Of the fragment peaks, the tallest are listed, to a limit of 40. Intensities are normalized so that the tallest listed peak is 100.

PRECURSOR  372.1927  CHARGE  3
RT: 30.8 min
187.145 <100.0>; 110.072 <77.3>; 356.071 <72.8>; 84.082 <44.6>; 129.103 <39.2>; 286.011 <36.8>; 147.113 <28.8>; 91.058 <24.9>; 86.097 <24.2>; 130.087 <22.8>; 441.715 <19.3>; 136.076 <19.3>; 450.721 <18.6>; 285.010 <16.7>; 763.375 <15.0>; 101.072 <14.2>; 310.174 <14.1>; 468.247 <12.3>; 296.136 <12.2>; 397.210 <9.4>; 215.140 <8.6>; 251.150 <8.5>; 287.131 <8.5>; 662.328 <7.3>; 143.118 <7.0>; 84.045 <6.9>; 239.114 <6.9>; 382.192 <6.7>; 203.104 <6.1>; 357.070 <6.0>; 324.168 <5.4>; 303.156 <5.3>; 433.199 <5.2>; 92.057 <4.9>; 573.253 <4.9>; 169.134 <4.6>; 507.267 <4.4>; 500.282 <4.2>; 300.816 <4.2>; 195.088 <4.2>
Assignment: TLHTGHASYK
Probability: 99%
PTMs: none; Elemental formula: C49H75N15O15; Monoisotopic mass: 1113.5567 Da; Explained intensity: 71%; Backbone bonds with an ion: 9 of 9; Order taken from the database: none
Ions assigned: 84.082 = immonium K-NH3, 86.097 = immonium L/I, 110.072 = immonium H, 129.103 = y1-H2O+, 130.087 = y1-NH3+, 136.076 = immonium Y, 147.113 = y1+, 187.145 = a2+, 195.088 = int. GH, 215.140 = b2+, 239.114 = int. HT, 251.150 = int. LH, 296.136 = int. HTG, 300.816 = y8+++, 303.156 = y5++, 310.174 = y2+, 324.168 = b6++, 382.192 = y7++, 397.210 = y3+, 433.199 = int. HTGH, 441.715 = y8-H2O++, 450.721 = y8++, 468.247 = y4+, 507.267 = y9++, 662.328 = y6+, 763.375 = y7+

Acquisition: Sample source (organism): Arabidopsis thaliana. Sample details: material: seedlings; time: 8 days growth, 6 h biotin labelling; medium: liquid medium; extract: streptavidin-purified biotinylated proteins, on-bead trypsin digest. The protein sample was treated with trypsin for digestion. These spectra were measured on Q Exactive Plus.